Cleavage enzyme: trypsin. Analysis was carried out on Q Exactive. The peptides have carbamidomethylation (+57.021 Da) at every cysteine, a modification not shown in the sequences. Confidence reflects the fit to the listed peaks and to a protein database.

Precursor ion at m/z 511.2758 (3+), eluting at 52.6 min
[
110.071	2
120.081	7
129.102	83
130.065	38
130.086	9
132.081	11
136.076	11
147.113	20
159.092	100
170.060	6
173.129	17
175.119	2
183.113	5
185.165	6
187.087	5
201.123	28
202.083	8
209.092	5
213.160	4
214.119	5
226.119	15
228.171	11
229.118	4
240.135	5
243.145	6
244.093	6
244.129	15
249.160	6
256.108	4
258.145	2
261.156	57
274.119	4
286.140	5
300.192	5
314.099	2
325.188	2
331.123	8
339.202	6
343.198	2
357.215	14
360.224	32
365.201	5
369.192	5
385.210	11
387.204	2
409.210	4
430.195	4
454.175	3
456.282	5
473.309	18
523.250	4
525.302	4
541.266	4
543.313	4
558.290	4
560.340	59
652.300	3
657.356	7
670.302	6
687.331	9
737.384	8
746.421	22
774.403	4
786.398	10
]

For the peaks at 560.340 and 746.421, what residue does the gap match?
That is a gap of 186.081, so it matches tryptophan (W) (residue mass 186.079).

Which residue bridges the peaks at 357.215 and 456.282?
Delta = 99.067; match: valine (V) (residue mass 99.068).

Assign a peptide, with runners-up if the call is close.
VKEVSNEWSLVNK
Match confidence: 0.99

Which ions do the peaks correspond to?
129.102 = y1-H2O+, 130.086 = y1-NH3+, 147.113 = y1+, 159.092 = immonium W, 173.129 = int. SL-CO, 183.113 = int. SL-H2O, 185.165 = int. LV-CO, 201.123 = int. SL, 202.083 = int. SN, 213.160 = int. LV, 214.119 = int. VN, 228.171 = b2+, 229.118 = int. EV, 240.135 = int. KE-H2O, 243.145 = y2-H2O+, 244.093 = int. NE, 244.129 = y2-NH3+, 256.108 = int. WS-H2O, 258.145 = int. KE, 261.156 = y2+, 274.119 = int. WS, 300.192 = int. SLV, 331.123 = int. SNE, 339.202 = b3-H2O+, 343.198 = y3-NH3+, 357.215 = b3+, 360.224 = y3+, 365.201 = y6-NH3++, 369.192 = int. WSL-H2O, 387.204 = int. WSL, 430.195 = int. EVSN, 456.282 = b4+, 473.309 = y4+, 525.302 = b5-H2O+, 543.313 = b5+, 560.340 = y5+, 657.356 = b6+, 746.421 = y6+, 786.398 = b7+

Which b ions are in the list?
b2, b3, b4, b5, b6 and b7.

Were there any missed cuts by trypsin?
1, located after K2.